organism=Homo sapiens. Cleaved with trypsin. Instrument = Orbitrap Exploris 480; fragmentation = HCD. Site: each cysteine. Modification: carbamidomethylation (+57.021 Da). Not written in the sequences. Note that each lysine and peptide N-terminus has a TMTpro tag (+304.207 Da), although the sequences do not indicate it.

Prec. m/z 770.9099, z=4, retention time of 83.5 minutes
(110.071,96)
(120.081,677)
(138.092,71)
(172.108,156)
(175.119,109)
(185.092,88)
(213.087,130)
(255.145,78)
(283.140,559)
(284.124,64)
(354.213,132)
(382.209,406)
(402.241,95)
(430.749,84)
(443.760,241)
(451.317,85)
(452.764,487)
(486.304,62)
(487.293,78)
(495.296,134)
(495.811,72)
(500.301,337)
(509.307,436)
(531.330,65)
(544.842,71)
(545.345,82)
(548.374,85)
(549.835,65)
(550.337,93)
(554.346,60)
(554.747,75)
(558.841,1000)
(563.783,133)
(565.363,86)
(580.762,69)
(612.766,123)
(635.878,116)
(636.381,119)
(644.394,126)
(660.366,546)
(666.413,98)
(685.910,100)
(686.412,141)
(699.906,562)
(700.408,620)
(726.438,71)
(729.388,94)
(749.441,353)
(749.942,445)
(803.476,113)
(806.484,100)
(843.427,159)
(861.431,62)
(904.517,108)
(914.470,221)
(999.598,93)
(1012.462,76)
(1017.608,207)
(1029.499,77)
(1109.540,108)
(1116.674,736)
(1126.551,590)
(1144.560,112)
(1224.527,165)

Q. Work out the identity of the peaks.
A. 175.119 y1 +R; 660.366 y6; 1224.527 y11; 612.766 y11^2; 565.363 b2 +LF; 666.413 b3 +T; 803.476 b4 +H; 402.241 b4^2; 904.517 b5 +T; 452.764 b5^2; 1017.608 b6 +I; 509.307 b6^2; 1116.674 b7 +V; 558.841 b7^2; 635.878 b9^2 +PG; 699.906 b10^2 +Q; 749.441 b11^2 +V; 729.388 y7-H3PO4; 843.427 y8-H3PO4; 914.470 y9-H3PO4; 1029.499 y10-H3PO4; 1126.551 y11-H3PO4; 563.783 y11-H3PO4^2; 443.760 b5-H2O^2; 999.598 b6-H2O; 500.301 b6-H2O^2; 549.835 b7-H2O^2; 185.092 internal-PS; 213.087 internal-PD; 283.140 internal-PGQ; 284.124 internal-PDA; 382.209 internal-VPGQ; 495.296 internal-PGQVL; 110.071 immonium H; 120.081 immonium F; 636.381 b9^2 iso1; 700.408 b10^2 iso1; 749.942 b11^2 iso1

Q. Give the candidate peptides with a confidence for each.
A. LFTHTIVPGQVLFVPDANS(ph)PSSTLR
ID confidence: 0.99

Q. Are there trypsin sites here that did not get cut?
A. No site was missed.

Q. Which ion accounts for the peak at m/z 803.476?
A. At m/z 803.476: b4, corresponding to the first 4 residues (LFTH), charge 1+.

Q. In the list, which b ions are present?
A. b2, b3, b4, b5, b6, b7, b9, b10 and b11.